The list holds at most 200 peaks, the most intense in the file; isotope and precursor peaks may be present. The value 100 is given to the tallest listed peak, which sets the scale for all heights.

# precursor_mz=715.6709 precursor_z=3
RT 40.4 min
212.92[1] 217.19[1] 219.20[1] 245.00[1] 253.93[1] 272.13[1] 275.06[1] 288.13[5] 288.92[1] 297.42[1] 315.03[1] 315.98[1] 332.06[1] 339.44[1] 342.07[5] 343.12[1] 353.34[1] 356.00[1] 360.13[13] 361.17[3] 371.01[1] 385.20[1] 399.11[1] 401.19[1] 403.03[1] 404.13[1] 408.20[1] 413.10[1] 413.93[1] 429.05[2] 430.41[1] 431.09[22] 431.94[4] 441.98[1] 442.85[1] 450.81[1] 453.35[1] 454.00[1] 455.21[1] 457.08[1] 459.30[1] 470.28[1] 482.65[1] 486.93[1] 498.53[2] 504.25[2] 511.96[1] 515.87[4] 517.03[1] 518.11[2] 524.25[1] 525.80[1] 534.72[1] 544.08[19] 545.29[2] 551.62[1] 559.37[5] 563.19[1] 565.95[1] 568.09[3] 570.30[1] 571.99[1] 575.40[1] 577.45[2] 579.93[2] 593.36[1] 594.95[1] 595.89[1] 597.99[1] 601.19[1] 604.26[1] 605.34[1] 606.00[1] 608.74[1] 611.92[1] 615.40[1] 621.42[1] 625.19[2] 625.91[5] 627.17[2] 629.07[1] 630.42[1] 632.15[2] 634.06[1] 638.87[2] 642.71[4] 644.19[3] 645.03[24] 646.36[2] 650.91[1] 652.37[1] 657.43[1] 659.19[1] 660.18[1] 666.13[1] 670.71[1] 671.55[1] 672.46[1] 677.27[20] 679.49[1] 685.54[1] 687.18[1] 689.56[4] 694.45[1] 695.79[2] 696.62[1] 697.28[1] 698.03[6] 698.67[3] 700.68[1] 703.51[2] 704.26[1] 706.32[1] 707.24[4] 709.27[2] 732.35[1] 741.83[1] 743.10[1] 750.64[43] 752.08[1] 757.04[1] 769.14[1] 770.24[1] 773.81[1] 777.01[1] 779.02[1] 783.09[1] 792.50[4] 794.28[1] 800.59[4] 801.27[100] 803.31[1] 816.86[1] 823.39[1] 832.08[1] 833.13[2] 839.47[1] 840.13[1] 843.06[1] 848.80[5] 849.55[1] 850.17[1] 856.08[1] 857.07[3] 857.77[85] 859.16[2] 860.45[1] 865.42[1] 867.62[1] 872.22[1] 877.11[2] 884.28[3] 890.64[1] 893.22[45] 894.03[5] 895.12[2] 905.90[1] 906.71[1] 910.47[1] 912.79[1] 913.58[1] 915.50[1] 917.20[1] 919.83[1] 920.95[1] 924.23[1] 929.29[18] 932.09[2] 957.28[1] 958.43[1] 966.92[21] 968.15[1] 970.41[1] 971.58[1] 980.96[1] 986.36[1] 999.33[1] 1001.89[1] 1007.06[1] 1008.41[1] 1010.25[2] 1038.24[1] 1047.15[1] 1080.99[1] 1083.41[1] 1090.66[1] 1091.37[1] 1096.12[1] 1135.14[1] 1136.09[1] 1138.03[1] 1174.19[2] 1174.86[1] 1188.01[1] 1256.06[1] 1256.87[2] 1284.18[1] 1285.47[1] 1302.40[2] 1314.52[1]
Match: DPFAITSYDQTHHSQEIR
Match probability: 99%
Modified residues: none | Monoisotopic mass: 2143.9923 Da | Intensity explained: 70% | Cleavages seen: 11 of 17 | Residues the ladder does not order: Q10-H13, S14-E16, I17-R18
Ion assignments: y2 at 288.13, b3-H2O at 342.07, b3 at 360.13, b3 iso1 at 361.17, b4 at 431.09, b4 iso1 at 431.94, b5 at 544.08, y9-H2O++ at 559.37, y9++ at 568.09, y10++ at 625.91, b6-H2O at 627.17, y5 at 632.15, y16+++ or b6 at 645.03, y17+++ at 677.27, y11++ at 707.24, y12++ at 750.64, y13++ or b14++ at 801.27, y14-H2O++ at 848.80, y14++ at 857.77, y15++ at 893.22, b16++ at 929.29, y16++ at 966.92, b9 at 1010.25

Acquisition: The enzyme used for digestion was trypsin. For these measurements the instrument was Orbitrap Fusion Lumos and fragmentation was done by CID. Expect fragment mass errors of up to 0.5 m/z.